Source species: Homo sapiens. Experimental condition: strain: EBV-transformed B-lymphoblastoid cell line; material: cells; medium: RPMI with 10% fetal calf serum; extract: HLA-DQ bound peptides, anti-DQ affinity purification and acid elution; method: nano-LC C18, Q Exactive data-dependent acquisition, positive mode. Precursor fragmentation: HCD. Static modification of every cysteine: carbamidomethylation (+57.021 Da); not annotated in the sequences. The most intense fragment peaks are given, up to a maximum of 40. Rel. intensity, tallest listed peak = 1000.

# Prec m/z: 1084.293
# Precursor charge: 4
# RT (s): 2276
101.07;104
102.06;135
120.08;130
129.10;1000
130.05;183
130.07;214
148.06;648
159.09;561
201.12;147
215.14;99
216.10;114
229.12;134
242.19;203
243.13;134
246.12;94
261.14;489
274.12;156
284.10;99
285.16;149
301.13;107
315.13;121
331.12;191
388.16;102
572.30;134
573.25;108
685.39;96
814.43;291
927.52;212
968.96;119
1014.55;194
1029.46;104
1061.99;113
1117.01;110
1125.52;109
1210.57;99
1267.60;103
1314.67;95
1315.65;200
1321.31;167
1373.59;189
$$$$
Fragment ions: 101.07 immonium Q | 102.06 immonium E | 120.08 immonium F | 130.05 y1-H2O | 148.06 y1 | 159.09 immonium W | 201.12 int(LS) | 216.10 int(SQ) | 229.12 int(DL) | 242.19 b2 | 243.13 y2-H2O | 246.12 int(SW-CO) | 261.14 y2 | 274.12 int(SW) | 285.16 int(LNG) | 301.13 int(WN) | 315.13 int(QAD) | 331.12 int(SQD) | 388.16 int(SWN) | 572.30 b5 | 685.39 b6 | 814.43 b7 | 927.52 b8 | 1014.55 b9 | 1314.67 b11
Leading candidate: LKSQDLELSWNLNGLQADLSSFKSQELNERNEASDLLE [weak]
Neutral mass: 4333.143 Da